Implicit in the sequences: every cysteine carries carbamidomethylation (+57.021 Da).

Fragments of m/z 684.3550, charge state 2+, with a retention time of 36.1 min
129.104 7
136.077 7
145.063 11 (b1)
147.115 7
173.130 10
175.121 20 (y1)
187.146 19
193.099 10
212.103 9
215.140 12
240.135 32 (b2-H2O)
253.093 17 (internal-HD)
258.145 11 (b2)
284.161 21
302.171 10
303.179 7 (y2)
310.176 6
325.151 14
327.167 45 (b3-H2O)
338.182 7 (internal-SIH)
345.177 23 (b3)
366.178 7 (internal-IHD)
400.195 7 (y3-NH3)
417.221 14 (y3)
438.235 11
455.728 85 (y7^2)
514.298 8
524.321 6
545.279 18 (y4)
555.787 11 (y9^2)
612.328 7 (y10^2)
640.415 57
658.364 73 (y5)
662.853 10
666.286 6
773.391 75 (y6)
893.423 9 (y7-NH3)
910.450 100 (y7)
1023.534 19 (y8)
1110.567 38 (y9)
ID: [+43.0058]-TLSIHDLQNQR - near certain
PTMs: carbamylation on the N-terminus; Chemical formula: C56H94N20O20; Matched intensity: 73%; Organism: Homo sapiens; Measured neutral mass: 1366.695 Da; Order not shown by the fragments: none

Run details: The sample under study is from Homo sapiens. Sample details: clinical group: histologically normal; time: adult; material: monocytes; extract: basic reversed-phase peptide fractionation; method: basic reversed-phase fractionation, LTQ Orbitrap Elite; fraction: 08. The sample was digested using trypsin. Fragment ions were generated by HCD.